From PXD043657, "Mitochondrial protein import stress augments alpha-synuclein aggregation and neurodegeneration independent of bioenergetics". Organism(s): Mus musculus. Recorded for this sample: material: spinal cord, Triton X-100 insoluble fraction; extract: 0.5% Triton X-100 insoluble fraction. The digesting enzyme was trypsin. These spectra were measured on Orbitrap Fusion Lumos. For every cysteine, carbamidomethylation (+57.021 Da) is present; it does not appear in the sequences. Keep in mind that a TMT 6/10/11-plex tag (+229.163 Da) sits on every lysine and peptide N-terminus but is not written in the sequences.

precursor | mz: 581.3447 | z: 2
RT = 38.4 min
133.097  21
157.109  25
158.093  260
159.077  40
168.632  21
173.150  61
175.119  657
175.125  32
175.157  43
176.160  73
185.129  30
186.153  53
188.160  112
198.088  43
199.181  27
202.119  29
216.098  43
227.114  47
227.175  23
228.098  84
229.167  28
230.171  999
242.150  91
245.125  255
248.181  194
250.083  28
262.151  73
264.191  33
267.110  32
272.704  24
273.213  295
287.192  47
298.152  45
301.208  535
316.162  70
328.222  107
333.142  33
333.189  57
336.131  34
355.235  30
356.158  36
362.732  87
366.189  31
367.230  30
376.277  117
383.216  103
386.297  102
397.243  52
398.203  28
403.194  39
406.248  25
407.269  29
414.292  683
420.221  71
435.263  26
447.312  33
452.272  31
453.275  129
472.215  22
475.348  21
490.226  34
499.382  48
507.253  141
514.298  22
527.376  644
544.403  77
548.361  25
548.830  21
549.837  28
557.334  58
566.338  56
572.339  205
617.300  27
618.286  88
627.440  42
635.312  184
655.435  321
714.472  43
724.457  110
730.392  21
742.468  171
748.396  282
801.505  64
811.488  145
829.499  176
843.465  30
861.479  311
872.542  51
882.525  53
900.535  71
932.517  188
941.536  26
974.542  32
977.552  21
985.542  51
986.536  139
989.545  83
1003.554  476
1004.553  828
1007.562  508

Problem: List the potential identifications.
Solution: ALLQSSASR
Chance of being right: 99%
Competing matches: none

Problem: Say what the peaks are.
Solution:
intact tag	230.171
b2	414.292
y1	175.119
b3	527.376
b1	301.208
b4	655.435
y8	861.479
a1	273.213
y7	748.396
y1-NH3	158.093
y2-NH3	245.125
precursor-H2O(2+)	572.339
y6	635.312
b6	829.499
b5	742.468
b6-H2O	811.488
y5	507.253
b5-H2O	724.457
a2	386.297
LQ internal	242.150
y6-NH3	618.286
y2	262.151
b7	900.535
y4	420.221
y3-NH3	316.162
a6	801.505
y3	333.189
b7-H2O	882.525
a7	872.542
a3	499.382
QS-H2O internal	198.088
QS internal	216.098
a5	714.472
a4	627.440
SA internal	159.077
y4-NH3	403.194
y5-NH3	490.226
SSAS internal	333.142
y7-NH3(2+)	366.189
LLQ internal	355.235
y8-H2O	843.465
y6-H2O	617.300
LL-CO internal	199.181
y1-H2O	157.109
LL internal	227.175
y7-H2O	730.392

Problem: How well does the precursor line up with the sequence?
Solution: The expected m/z is 581.3431, making the error +2.8 ppm.